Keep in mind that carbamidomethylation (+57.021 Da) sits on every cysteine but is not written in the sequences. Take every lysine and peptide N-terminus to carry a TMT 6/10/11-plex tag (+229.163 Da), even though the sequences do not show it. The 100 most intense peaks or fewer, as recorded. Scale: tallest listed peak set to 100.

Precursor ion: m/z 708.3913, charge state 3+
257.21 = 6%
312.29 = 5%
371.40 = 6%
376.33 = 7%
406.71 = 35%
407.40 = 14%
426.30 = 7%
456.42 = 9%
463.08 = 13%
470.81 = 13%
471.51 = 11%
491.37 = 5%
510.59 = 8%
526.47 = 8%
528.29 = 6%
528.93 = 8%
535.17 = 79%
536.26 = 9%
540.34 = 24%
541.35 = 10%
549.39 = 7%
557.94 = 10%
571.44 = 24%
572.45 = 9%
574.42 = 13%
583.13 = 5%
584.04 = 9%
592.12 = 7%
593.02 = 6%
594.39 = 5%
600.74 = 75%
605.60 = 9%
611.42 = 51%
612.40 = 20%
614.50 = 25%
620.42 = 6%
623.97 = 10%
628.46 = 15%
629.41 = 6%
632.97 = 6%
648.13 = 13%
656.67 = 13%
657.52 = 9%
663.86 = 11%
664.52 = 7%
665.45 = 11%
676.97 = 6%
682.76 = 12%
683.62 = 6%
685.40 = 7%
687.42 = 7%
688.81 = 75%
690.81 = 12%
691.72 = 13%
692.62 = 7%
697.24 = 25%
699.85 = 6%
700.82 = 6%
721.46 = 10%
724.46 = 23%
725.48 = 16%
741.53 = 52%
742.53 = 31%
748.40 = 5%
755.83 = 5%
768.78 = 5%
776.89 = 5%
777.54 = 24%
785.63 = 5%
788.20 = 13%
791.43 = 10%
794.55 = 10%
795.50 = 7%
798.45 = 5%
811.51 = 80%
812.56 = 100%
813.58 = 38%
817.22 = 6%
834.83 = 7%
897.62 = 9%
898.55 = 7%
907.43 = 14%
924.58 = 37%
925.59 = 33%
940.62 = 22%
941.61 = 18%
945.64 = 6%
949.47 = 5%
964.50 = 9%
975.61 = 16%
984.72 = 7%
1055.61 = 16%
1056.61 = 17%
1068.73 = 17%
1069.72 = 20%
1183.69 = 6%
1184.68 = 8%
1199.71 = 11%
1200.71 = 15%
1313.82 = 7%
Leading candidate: LLN(deam)GLAQQMISLANNHR
Confidence: 0.98
Modifications: deamidation on N3; Chemical formula: C88[13C]4H156N27[15N]O27S; Monoisotopic mass: 2122.1520 Da; Mass error: +0.0 ppm; Explained intensity: 53%; Bonds covered: 14 of 16; From protein: DNA repair protein RAD51 homolog 3 (RAD51C, O43502); Location: 261-277
Peaks accounted for: 312.29 y2, 426.30 y3, 456.42 b2, 463.08 y8 2+, 528.29 y9 2+, 535.17 b8 2+, 540.34 y4, 541.35 y4 isotope, 571.44 b3, 572.45 b3 isotope, 600.74 b9 2+, 611.42 y5, 612.40 y5 isotope, 628.46 b4, 629.41 b4 isotope, 648.13 b10-H2O 2+ or y11-NH3 2+, 656.67 y11 2+, 691.72 b11-H2O 2+ or y12 2+, 724.46 y6, 741.53 b5, 742.53 b5 isotope, 776.89 y14 2+, 794.55 b6-H2O or y7-NH3, 811.51 y7, 812.56 b6, 813.58 b6 isotope, 897.62 b15-H2O 2+, 924.58 y8, 940.62 b7, 1055.61 y9, 1068.73 b8, 1183.69 y10, 1199.71 b9

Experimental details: The sample under study is from Homo sapiens. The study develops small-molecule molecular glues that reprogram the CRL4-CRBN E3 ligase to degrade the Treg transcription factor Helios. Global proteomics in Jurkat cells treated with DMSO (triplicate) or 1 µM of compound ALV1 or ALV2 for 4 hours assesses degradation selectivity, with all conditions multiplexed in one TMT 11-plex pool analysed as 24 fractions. Protease used: trypsin. The mass spectrometer used was Orbitrap Fusion Lumos, with CID as the fragmentation method. The fragment scans are low resolution (about ±0.5 m/z).